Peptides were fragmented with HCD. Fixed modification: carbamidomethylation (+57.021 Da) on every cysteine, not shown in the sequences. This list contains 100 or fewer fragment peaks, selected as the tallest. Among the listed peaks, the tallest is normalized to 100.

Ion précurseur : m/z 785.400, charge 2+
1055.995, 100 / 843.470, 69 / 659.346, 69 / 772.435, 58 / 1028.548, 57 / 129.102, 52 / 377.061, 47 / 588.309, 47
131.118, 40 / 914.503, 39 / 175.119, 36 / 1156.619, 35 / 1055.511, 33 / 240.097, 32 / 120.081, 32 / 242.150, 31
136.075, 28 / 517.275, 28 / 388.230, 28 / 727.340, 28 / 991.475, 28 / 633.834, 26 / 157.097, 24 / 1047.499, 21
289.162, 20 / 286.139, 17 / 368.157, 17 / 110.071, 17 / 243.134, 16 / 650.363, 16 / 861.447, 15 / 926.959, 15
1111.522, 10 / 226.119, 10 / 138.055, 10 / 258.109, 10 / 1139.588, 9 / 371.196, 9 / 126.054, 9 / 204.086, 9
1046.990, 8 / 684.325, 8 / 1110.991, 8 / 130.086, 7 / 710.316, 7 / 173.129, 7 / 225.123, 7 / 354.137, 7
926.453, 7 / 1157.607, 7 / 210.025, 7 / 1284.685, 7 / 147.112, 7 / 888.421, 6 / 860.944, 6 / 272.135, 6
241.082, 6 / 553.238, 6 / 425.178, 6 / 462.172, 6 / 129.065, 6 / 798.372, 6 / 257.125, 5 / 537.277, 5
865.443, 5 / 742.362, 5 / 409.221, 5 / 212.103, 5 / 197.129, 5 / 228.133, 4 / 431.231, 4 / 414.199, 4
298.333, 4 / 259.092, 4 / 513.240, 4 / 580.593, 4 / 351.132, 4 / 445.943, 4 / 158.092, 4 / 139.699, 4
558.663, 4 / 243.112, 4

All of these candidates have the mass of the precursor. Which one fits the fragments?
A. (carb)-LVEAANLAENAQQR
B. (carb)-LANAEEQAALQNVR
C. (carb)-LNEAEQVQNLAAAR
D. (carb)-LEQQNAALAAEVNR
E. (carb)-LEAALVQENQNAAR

(carb)-LEQQNAALAAEVNR, labeled D. Matched b and y ions by option: 4 for A, 6 for B, 3 for C, 17 for D and 6 for E.

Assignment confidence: very high
Fragment assignments: {"129.102": "a1", "157.097": "b1", "158.092": "y1-NH3", "175.119": "y1", "240.097": "internal EQ-H2O", "257.125": "internal QQ", "258.109": "internal EQ", "272.135": "y2-NH3", "286.139": "b2", "289.162": "y2", "388.230": "y3", "414.199": "b3", "517.275": "y4", "588.309": "y5", "633.834": "y12-H2O++", "659.346": "y6", "710.316": "b6-NH3", "727.340": "b6", "772.435": "y7", "798.372": "b7", "843.470": "y8", "914.503": "y9", "1028.548": "y10", "1139.588": "y11-NH3", "1156.619": "y11", "1284.685": "y12"}